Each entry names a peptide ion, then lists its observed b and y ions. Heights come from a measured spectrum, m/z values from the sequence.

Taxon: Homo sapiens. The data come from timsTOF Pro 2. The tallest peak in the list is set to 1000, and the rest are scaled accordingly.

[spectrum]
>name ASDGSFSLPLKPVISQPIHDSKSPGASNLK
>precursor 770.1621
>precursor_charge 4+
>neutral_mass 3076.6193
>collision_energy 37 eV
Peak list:
(274.103,60) "b3"
(331.125,720) "b4"
(418.157,453) "b5"
(600.817,540) "b12^2"
(620.818,520) "y12^2"
(652.257,493) "b7"
(686.383,60) "y7"
(725.886,407) "y14^2"
(765.341,1000) "b8"
(773.415,307) "y8"
(789.915,513) "y15^2"
(833.431,500) "y16^2"
(889.973,507) "y17^2"
(901.510,440) "y9"
(939.508,293) "y18^2"
(975.478,307) "b10"
(988.034,553) "y19^2"
(988.036,307) "b19^2"
(988.542,673) "y10"

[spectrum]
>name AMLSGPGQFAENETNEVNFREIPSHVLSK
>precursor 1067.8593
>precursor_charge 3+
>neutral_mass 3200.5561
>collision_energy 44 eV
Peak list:
(403.201,474) "b4"
(460.222,1000) "b5"
(614.297,598) "b7"
(656.872,680) "y11^2"
(713.894,464) "y12^2"
(742.355,660) "b8"
(889.424,124) "b9"
(960.461,619) "b10"
(1057.037,763) "y18^2"
(1157.077,773) "y20^2"
(1230.611,443) "y21^2"
(1323.151,825) "y23^2"
(1371.678,567) "y24^2"
(1400.188,639) "y25^2"
(1443.704,866) "y26^2"

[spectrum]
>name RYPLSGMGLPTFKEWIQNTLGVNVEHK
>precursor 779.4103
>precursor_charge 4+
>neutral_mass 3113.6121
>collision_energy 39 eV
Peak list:
(413.214,297) "y3"
(431.716,522) "b8^2"
(488.258,478) "b9^2"
(530.309,515) "b4"
(617.341,768) "b5"
(626.326,420) "y5"
(660.842,833) "b12^2"
(674.362,898) "b6"
(676.370,370) "y12^2"
(782.416,413) "y7"
(789.411,507) "b14^2"
(805.403,522) "b7"
(833.931,427) "y14^2"
(862.424,1000) "b8"
(882.451,398) "b15^2"
(895.500,427) "y8"
(975.508,413) "b9"
(996.547,341) "y9"
(1003.022,565) "b17^2"
(1060.043,370) "b18^2"
(1070.563,500) "y18^2"
(1110.567,297) "b19^2"
(1110.590,145) "y10"
(1155.616,558) "y20^2"
(1195.620,145) "b21^2"
(1238.649,391) "y11"
(1351.710,384) "b24^2"
(1351.733,72) "y12"

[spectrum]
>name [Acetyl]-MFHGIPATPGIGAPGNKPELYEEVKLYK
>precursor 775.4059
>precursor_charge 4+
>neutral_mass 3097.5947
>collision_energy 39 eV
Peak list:
(363.176,840) "b6^2"
(423.260,511) "y3"
(515.207,931) "b4"
(551.355,443) "y4"
(628.291,641) "b5"
(650.424,153) "y5"
(705.879,763) "y11^2"
(779.466,267) "y6"
(796.381,1000) "b7"
(826.948,817) "y13^2"
(897.429,908) "b8"
(903.985,725) "y15^2"
(908.509,496) "y7"
(939.504,740) "y16^2"
(968.015,496) "y17^2"
(1051.503,550) "b10"
(1053.068,771) "y19^2"
(1071.572,344) "y8"
(1101.594,763) "y20^2"
(1164.587,183) "b11"
(1292.646,519) "b13"
(1313.699,427) "y10"
(1410.751,679) "y11"

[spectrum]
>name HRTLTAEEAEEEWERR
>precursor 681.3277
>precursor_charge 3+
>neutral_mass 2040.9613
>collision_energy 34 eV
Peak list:
(388.196,1000) "y5^2"
(452.717,531) "y6^2"
(460.263,265) "y3"
(469.738,747) "b8^2"
(505.257,494) "b9^2"
(552.757,883) "y8^2"
(617.278,420) "y9^2"
(634.299,506) "b11^2"
(680.384,488) "b6"
(809.426,389) "b7"
(874.908,543) "y14^2"
(938.469,389) "b8"
(1104.507,315) "y8"
(1138.549,543) "b10"
(1267.591,333) "b11"
(1396.634,117) "b12"